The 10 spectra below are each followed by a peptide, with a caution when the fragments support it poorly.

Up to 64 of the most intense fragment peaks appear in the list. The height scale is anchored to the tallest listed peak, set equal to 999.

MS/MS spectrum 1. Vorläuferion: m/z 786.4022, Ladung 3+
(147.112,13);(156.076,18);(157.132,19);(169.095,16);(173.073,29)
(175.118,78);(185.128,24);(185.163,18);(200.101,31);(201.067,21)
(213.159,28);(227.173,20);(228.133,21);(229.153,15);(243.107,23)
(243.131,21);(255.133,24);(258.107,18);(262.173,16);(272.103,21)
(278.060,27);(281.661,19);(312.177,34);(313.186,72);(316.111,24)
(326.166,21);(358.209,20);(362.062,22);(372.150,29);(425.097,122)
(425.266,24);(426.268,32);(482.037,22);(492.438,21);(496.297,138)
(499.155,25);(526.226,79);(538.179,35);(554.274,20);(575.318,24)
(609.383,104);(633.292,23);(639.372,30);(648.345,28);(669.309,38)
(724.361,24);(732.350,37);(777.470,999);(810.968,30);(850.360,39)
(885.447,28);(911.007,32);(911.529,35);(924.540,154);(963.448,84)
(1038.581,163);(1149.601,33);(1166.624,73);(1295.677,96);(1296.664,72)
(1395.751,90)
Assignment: C[+119.0041]MALAQLLVEQNFPAIAIHR
P(correct): 0.40
Fragment assignments: y7 at 777.470, y9 at 1038.581, y8 at 924.540, y4 at 496.297, b3 at 425.097, y5 at 609.383, y11 at 1295.677, b8 at 963.448, y1 at 175.118, y10 at 1166.624, int. LAQ at 313.186, b7 at 850.360, b4 at 538.179, y2 at 312.177, y10-NH3 at 1149.601, int. LAQL at 426.268, int. AQ at 200.101, y14(2+) at 810.968, int. EQN at 372.150, int. LV at 213.159, y11(2+) at 648.345, y3 at 425.266, y10-NH3(2+) at 575.318, int. AL at 185.128, int. QN at 243.107, int. LL at 227.173, int. AL-CO at 157.132, int. LV-CO at 185.163, int. EQ at 258.107, int. PA at 169.095

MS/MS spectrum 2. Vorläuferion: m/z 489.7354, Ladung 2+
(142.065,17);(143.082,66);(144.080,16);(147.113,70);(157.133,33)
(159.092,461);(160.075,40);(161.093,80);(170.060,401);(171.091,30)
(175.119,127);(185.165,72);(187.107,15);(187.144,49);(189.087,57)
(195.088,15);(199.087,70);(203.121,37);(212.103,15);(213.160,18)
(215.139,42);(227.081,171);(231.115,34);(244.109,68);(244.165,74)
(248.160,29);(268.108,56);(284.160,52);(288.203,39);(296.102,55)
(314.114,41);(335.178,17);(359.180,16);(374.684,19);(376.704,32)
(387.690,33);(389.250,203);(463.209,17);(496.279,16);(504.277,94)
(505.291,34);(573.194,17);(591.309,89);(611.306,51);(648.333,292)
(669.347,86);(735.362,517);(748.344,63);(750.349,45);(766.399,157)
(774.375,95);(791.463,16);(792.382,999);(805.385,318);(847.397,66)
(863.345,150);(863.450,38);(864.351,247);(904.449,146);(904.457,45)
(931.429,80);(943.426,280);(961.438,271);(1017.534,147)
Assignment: WGSGSDTLR
P(correct): 0.99
PTMs: none
Calculated mass: 977.4567 Da
Error: -0.4 ppm
Fragment assignments: y8 at 792.382, y7 at 735.362, W immonium at 159.092, y6 at 648.333, y3 at 389.250, y1 at 175.119, y8-H2O at 774.375, y4 at 504.277, y5 at 591.309, b2 at 244.109, int. TL-CO at 187.144, int. TL at 215.139, y2 at 288.203, y8-H2O(2+) at 387.690, y7-H2O(2+) at 359.180

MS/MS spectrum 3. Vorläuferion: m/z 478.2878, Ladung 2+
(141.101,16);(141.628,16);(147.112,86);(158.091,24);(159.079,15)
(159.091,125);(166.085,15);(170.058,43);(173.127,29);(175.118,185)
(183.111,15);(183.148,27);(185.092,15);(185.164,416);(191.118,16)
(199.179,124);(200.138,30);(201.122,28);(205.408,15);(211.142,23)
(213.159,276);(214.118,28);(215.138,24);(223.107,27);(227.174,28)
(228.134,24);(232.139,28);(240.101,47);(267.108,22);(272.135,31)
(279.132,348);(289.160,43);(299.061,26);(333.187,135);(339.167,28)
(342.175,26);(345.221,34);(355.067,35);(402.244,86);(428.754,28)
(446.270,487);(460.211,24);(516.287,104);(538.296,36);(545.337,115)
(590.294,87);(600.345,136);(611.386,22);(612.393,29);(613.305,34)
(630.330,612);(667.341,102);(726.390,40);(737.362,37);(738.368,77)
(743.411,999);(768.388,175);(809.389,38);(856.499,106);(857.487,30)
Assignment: VLINNINR
P(correct): 0.99
PTMs: none
Calculated mass: 954.5611 Da
Error: -0.0 ppm
Fragment assignments: y6 at 743.411, y5 at 630.330, a2 at 185.164, b2 at 213.159, y1 at 175.118, int. LI-CO at 199.179, y7 at 856.499, y4 at 516.287, y3 at 402.244, y2 at 289.160, y6-NH3 at 726.390, y5-NH3 at 613.305, y2-NH3 at 272.135, int. IN-CO at 200.138, int. LI at 227.174, y7(2+) at 428.754, int. INN at 342.175, int. IN at 228.134, y1-NH3 at 158.091

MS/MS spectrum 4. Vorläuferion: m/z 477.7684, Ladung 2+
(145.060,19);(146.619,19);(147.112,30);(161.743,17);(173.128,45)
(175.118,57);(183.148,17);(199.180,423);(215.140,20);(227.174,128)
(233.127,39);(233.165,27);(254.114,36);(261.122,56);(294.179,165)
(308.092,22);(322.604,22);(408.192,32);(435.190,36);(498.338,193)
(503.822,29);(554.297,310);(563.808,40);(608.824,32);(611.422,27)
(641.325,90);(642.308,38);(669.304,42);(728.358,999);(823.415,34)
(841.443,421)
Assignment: ILSSPYFK
P(correct): 0.99
PTMs: none
Calculated mass: 953.5222 Da
Error: +0.0 ppm
Fragment assignments: y6 at 728.358, a2 at 199.180, y7 at 841.443, y4 at 554.297, y2 at 294.179, b2 at 227.174, y5 at 641.325, int. PY at 261.122, int. PY-CO at 233.127, int. PYF at 408.192, y1 at 147.112

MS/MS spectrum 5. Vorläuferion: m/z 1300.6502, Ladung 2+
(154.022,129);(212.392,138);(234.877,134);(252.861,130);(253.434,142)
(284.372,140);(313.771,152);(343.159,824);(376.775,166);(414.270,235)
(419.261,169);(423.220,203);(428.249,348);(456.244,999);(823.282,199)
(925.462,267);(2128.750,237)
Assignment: IDNLIDPGSPFLELSQFAGYQLY
P(correct): 0.60
Fragment assignments: b4 at 456.244, b3 at 343.159, a4 at 428.249, b9 at 925.462, y3 at 423.220

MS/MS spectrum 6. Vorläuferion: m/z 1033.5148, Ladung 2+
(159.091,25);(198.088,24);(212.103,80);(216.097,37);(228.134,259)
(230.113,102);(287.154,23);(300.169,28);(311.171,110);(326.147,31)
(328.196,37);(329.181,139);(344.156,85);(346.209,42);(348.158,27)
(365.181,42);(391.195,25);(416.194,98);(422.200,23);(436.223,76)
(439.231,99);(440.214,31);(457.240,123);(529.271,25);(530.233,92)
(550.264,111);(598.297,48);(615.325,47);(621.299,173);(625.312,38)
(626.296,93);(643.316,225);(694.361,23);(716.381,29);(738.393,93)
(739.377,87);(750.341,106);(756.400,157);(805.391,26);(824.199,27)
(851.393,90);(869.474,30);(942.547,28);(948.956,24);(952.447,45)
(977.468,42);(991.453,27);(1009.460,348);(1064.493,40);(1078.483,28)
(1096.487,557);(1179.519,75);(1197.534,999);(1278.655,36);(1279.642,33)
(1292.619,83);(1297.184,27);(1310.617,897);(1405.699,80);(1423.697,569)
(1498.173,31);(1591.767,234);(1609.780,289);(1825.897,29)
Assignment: INTQWLLTSGTTEANAW[Dioxidation]K
P(correct): 0.90
PTMs: dioxidation on W17
Calculated mass: 2065.0116 Da
Error: +1.7 ppm
Fragment assignments: y11 at 1197.534, y12 at 1310.617, y13 at 1423.697, y10 at 1096.487, y9 at 1009.460, y14 at 1609.780, b2 at 228.134, y14-H2O at 1591.767, b5 at 643.316, y5 at 621.299, b6 at 756.400, b3 at 329.181, b4 at 457.240, y4 at 550.264, b3-H2O at 311.171, y6 at 750.341, int. TQ at 230.113, b4-H2O at 439.231, int. TQW at 416.194, b6-H2O at 738.393, b5-NH3 at 626.296, int. NTQW at 530.233, y7 at 851.393, b6-NH3 at 739.377, int. NTQ at 344.156, y12-H2O at 1292.619, int. TQ-H2O at 212.103, y13-H2O at 1405.699, y3 at 436.223, y11-H2O at 1179.519, a5 at 615.325, y8 at 952.447, y2 at 365.181, b5-H2O at 625.312, int. NT at 216.097, b4-NH3 at 440.214, int. NTQ-H2O at 326.147, b7 at 869.474, int. WL at 300.169, y10-H2O at 1078.483, y9-H2O at 991.453, y2-NH3 at 348.158, y14(2+) at 805.391, W immonium at 159.091, int. TQWL at 529.271, int. NT-H2O at 198.088

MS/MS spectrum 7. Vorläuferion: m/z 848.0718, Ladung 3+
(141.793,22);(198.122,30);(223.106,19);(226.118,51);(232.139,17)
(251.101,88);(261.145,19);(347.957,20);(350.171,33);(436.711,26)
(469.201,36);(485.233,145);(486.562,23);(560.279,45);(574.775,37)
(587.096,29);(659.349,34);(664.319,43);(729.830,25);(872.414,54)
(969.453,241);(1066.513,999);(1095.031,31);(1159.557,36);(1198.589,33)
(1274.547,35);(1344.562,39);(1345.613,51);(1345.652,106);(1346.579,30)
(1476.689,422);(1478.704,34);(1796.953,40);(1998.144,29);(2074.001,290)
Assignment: PQQDPARPQEPTMPPPETPSEGR
P(correct): 0.90
PTMs: none
Calculated mass: 2541.1918 Da
Error: +0.7 ppm
Fragment assignments: y10 at 1066.513, b13 at 1476.689, y19 at 2074.001, y9 at 969.453, y9(2+) at 485.233, b12 at 1345.652, y8 at 872.414, b2 at 226.118, b12-H2O(2+) at 664.319, b4 at 469.201, y20(2+) at 1095.031, a2 at 198.122, y8(2+) at 436.711, b13-H2O(2+) at 729.830, y2 at 232.139

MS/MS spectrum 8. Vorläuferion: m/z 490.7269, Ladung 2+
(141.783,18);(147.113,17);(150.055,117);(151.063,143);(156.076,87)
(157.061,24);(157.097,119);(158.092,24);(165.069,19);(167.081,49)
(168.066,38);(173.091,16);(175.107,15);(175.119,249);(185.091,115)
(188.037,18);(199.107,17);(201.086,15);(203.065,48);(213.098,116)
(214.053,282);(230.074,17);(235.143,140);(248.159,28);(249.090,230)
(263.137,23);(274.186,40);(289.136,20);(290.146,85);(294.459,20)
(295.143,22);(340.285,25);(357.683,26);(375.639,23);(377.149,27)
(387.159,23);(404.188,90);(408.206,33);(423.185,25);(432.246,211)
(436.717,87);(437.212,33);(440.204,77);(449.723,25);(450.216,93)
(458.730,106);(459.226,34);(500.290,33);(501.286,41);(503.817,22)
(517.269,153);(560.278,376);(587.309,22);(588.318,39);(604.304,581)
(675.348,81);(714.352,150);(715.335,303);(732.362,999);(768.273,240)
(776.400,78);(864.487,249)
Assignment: TM[Oxidation]QSLNDR
P(correct): 0.99
PTMs: oxidation on M2
Calculated mass: 979.4393 Da
Error: -0.0 ppm
Fragment assignments: y6 at 732.362, y5 at 604.304, y6-NH3 at 715.335, y1 at 175.119, b2 at 249.090, y4 at 517.269, y6-H2O at 714.352, b2-CH4SO at 185.091, precursor-CH4SO(2+) at 458.730, y3 at 404.188, y2 at 290.146, y7(2+) at 440.204, y7-CH4SO(2+) at 408.206, b3 at 377.149, y6-H2O(2+) at 357.683, y1-NH3 at 158.092, y3-NH3 at 387.159

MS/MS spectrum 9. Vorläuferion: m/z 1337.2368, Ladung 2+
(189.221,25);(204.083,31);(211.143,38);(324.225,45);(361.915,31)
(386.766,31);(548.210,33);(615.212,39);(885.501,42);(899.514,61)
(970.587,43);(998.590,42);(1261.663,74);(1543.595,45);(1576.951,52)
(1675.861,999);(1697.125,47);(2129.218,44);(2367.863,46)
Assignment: IPLITFVDVPGFLPGTAQEYGGIIR
P(correct): 0.60
Fragment assignments: y16 at 1675.861, y12 at 1261.663, b8 at 899.514, b3 at 324.225, a9 at 970.587, b9 at 998.590, b2 at 211.143

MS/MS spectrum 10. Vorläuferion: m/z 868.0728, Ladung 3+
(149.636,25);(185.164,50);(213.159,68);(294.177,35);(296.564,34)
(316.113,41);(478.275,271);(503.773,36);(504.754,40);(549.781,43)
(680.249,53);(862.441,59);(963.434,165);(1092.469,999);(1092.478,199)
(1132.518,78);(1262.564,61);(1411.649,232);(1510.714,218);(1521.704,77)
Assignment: HLGGIPWTYAEDAVPTLTPC[+305.0682]R
P(correct): 0.40
Fragment assignments: b5 at 478.275, b13 at 1411.649, b14 at 1510.714, y7 at 1092.478, y9 at 1262.564, b8 at 862.441, y3 at 680.249, int. AED at 316.113

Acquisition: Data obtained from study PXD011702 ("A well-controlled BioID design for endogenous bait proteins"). The sample comes from Homo sapiens. HCT116 cells, doxorubicin 1 µM and biotin 50 µM for 24 h, RIPA lysis, streptavidin bead enrichment of biotinylated proteins, on-bead trypsin digestion, label-free LC-MS/MS on Q Exactive (HCD). For digestion, trypsin was used. Run on Q Exactive. Where isotope peaks gave a fragment's charge, it was converted to its singly charged m/z.